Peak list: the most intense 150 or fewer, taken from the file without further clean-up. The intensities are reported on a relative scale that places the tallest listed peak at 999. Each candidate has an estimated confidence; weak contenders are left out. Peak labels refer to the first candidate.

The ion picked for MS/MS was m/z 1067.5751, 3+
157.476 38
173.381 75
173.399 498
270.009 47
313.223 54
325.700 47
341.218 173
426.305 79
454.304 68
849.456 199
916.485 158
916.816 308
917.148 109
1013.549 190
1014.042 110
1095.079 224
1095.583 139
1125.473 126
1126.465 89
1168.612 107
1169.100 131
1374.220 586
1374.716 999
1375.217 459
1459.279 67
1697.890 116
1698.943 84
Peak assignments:
849.456  y15++
1013.549  y19++
1095.079  y20++ +Y
1168.612  y21++ +F
1374.220  y25++
1459.279  y27++ +GL
341.218  b4
454.304  b5 +L
313.223  a4
1014.042  y19++ isotope
1095.583  y20++ isotope
1374.716  y25++ isotope
1375.217  y25++ 2nd isotope
Matches:
  GIIGLPSNLFYGTGIPAC(cam)IVILDKENAQAR (60%)
Observed mass: 3199.703 Da

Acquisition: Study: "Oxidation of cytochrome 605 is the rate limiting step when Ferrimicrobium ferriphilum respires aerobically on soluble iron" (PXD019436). Source species: Ferrimicrobium acidiphilum DSM 19497. Cells lysed in 1% SDS with sonication, reduced with TCEP, alkylated with iodoacetamide, chloroform-methanol precipitated, trypsin digested, SepPak cleaned, basic reverse phase fractionated into 12 fractions; nano C18 LC on Orbitrap Fusion, DDA HCD. Conditions of this sample: run type: fraction series; strain: DSM 19497; material: cells; fraction: basic reverse phase fraction 07. The digestion used trypsin. Recorded with HCD fragmentation (instrument: Orbitrap Fusion).